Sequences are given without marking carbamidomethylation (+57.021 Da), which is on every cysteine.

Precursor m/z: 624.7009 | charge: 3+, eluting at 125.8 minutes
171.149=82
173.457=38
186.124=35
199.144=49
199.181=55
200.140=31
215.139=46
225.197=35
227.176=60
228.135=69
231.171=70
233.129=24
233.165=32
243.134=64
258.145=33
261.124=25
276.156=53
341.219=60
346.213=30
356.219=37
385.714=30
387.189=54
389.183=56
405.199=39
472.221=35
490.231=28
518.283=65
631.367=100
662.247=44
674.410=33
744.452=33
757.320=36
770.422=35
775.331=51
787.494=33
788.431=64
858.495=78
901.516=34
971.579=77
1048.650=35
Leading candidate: IGKPYQTILNILLEEK
Confidence in the match: near certain
Modifications: none; Precursor error: +2.2 ppm; Share of listed intensity explained: 46%; Cleavages seen: 8 of 15; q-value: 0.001; Neutral mass: 1871.081 Da; Residues the ladder does not order: I1-T7, E15-K16
Ions assigned: y2 = 276.156; y3 = 405.199; y4 = 518.283; y5 = 631.367; y6 = 744.452; y7 = 858.495; y8 = 971.579; b7 = 788.431; b8 = 901.516; y2-18 = 258.145; y3-18 = 387.189; b7-18 = 770.422; b7-18(2+) = 385.714; int(ILN) = 341.219; int(LLE) = 356.219; int(PYQ) = 389.183; int(PYQT) = 490.231

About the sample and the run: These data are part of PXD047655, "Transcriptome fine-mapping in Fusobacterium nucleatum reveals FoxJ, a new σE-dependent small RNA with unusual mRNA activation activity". The sample was prepared from Fusobacterium nucleatum subsp. nucleatum ATCC 23726. The sample: strain: ATCC 23726; material: cells; genome: NZ_CP028109.1. The digest was prepared with trypsin. MS instrument: Orbitrap Fusion | fragmentation: HCD.